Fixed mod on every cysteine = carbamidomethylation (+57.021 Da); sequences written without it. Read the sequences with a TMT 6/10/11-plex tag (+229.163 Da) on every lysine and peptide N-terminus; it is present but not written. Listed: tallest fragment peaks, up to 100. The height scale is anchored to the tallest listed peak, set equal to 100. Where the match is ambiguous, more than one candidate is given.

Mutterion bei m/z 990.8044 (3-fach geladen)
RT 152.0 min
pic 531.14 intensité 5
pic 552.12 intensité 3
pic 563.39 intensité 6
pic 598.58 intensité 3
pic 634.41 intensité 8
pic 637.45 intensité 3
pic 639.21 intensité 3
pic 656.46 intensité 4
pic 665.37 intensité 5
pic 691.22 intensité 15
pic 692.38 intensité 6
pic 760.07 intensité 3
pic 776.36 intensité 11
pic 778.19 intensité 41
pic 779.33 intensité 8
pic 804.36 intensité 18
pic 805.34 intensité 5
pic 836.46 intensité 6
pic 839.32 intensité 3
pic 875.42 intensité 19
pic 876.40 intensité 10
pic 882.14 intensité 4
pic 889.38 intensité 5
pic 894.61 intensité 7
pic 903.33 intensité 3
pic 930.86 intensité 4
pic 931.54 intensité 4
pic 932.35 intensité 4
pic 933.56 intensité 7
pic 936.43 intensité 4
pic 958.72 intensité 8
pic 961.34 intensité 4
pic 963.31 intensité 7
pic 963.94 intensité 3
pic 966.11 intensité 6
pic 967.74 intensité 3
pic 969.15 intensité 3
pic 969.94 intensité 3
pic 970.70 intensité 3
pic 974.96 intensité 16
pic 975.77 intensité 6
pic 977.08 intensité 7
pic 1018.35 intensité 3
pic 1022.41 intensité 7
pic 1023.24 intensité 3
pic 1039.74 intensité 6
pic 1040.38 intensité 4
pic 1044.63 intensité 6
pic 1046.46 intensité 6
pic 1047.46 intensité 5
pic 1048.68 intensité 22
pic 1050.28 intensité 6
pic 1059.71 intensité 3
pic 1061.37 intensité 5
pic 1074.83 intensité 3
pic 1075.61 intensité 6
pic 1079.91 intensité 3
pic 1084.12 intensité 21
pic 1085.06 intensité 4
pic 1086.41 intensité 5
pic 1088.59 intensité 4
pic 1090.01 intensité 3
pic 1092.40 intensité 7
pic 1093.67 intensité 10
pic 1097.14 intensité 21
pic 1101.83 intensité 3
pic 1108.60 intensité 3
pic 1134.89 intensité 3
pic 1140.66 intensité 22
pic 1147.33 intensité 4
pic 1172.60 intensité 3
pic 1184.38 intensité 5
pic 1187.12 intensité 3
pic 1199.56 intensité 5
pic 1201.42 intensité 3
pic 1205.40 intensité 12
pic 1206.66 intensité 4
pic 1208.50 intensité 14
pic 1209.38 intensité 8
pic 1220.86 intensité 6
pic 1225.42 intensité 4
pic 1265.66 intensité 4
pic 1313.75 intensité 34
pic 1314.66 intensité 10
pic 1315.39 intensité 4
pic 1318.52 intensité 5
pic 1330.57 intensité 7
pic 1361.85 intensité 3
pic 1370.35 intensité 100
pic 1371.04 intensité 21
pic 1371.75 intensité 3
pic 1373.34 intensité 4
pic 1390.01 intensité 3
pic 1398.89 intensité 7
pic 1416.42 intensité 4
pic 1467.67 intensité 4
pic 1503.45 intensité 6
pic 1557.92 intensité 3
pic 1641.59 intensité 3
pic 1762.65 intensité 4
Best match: YGLAGSPGGGPGESSCVDAFALCDALGR - 0.99
Modifications: only the fixed ones
Mass error: +2.1 ppm
Cleavages seen: 14 of 27
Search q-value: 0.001
Measured neutral mass: 2969.391 Da
Peak labels: 1370.35 is b26^2+, 778.19 is y14^2+, 1313.75 is b25^2+, 1048.68 is b20^2+ or y21^2+, 1140.66 is b22^2+ or y23^2+, 1084.12 is b21^2+, 1097.14 is y22^2+, 875.42 is y8 or b7, 804.36 is y7, 974.96 is b19^2+, 691.22 is y6, 1208.50 is y11, 1093.67 is y10, 634.41 is b4, 1209.38 is y11 isotope, 1022.41 is y9, 1046.46 is b10, 692.38 is y6 isotope, 531.14 is y5, 805.34 is y7 isotope, 1047.46 is b10 isotope, 1467.67 is y13, 1641.59 is y15, 1023.24 is y9 isotope

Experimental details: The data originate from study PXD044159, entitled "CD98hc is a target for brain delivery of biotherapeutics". This one is from Homo sapiens. The protease used was trypsin. Acquisition details: instrument Orbitrap Fusion, fragmentation CID. MS2 resolution: low (0.5 m/z tolerance).